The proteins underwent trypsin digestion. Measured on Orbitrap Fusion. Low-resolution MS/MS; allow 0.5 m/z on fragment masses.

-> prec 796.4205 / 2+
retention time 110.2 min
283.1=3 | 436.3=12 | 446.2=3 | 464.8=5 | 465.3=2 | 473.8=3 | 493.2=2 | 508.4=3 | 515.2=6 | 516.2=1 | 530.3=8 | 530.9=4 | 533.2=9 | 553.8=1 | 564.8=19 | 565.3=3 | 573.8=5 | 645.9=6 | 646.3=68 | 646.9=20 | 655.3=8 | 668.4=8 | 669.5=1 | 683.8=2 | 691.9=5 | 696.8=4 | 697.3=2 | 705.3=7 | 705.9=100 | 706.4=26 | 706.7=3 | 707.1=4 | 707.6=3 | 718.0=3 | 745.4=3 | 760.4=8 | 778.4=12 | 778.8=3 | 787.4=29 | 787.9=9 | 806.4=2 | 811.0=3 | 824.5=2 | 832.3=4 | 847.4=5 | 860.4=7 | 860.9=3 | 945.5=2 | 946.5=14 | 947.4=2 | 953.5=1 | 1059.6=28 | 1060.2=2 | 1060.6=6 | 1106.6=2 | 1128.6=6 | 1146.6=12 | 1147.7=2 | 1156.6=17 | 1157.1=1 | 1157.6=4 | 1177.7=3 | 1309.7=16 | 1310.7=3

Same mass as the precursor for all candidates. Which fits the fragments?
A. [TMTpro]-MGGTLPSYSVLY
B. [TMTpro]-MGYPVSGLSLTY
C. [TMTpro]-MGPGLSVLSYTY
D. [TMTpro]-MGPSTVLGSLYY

Candidate C: [TMTpro]-MGPGLSVLSYTY. Series b and y, matched ions: 3 for A, 5 for B, 17 for C and 4 for D.

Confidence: 0.99
Fragment assignments: 283.1 [y2+], 446.2 [y3+], 533.2 [y4+], 646.3 [y5+], 745.4 [y6+], 832.3 [y7+], 1156.6 [y11+], 436.3 [b1+], 493.2 [b2+], 760.4 [b5+], 847.4 [b6+], 946.5 [b7+], 1059.6 [b8+], 1146.6 [b9+], 1309.7 [b10+], 515.2 [y4-H2O+], 1128.6 [b9-H2O+], 465.3 [a2+], 787.4 [precursor-H2O++], 516.2 [y4-H2O+ iso1], 947.4 [b7+ iso1], 1147.7 [b9+ iso1], 1310.7 [b10+ iso1]